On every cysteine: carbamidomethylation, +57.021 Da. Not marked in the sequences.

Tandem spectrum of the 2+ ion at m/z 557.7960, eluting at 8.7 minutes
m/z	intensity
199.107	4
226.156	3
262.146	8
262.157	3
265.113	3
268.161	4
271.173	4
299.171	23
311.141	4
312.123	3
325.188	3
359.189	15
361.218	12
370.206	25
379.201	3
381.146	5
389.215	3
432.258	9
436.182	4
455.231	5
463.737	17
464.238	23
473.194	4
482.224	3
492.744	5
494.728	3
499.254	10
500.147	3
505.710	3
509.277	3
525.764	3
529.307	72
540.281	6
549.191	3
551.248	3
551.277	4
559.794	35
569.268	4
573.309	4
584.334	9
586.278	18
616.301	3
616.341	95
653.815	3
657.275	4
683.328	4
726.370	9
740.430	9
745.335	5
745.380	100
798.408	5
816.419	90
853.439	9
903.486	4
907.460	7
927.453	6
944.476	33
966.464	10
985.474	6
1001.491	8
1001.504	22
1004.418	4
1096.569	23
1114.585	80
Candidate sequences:
1) LGQAESPAVSR (confidence 90%)
Chemical formula: C46H79N15O17
Precursor error: -0.3 ppm
Intensity explained: 71%
Bonds covered: 9 of 10
Stretches of unproven order: S10-R11
Fragment ions: 262.15 y2, 271.17 a3, 299.17 b3, 361.22 y3, 370.21 b4, 432.26 y4, 463.74 y9-H2O^2, 482.22 b5-NH3, 492.74 y10-NH3^2, 499.25 b5, 529.31 y5, 586.28 b6, 616.34 y6, 683.33 b7, 745.38 y7, 798.41 y8-H2O, 816.42 y8, 853.44 b9, 927.45 y9-NH3, 944.48 y9, 1001.50 y10, 1114.59 precursor

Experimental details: Sample species: Akkermansia muciniphila ATCC BAA-835. Sample details: strain: ATCC BAA-835; treatment: monoculture; medium: BHI base medium; material: cell pellet; time: 24 h. Proteins were cut into peptides with trypsin. The peptides were measured on timsTOF Pro.